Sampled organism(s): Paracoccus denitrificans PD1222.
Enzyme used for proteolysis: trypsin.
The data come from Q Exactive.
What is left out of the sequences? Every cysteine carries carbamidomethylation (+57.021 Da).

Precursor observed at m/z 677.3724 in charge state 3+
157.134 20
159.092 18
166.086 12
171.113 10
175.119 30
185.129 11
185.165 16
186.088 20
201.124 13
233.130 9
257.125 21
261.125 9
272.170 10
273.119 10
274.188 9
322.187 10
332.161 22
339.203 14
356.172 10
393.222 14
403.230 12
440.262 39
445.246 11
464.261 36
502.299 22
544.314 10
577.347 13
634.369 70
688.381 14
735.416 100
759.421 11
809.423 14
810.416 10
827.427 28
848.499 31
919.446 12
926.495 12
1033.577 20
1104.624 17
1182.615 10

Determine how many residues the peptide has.
The peptide has 21 residues.

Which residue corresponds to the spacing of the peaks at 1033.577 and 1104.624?
With a residue mass of 71.037, alanine (A) matches the gap of 71.047.

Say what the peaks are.
y1 = 175.12 | y2 = 322.19 | y3 = 393.22 | y4 = 464.26 | y5 = 577.35 | y6 = 634.37 | y7 = 735.42 | y8 = 848.50 | y10 = 1033.58 | y11 = 1104.62 | b2 = 171.11 | b9 = 827.43 | b10 = 926.50 | b13 = 1182.62 | b4-H2O = 339.20 | b9-H2O = 809.42 | IA-CO internal = 157.13 | IA internal = 185.13 | GQ internal = 186.09 | AGQ internal = 257.13

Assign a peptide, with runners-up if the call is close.
LGVSVGDQAVAGQITGIAAFR
How sure: secure, 99%

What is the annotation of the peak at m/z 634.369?
The peak at m/z 634.369 belongs to y6, i.e. the last 6 residues (GIAAFR), charge 1+.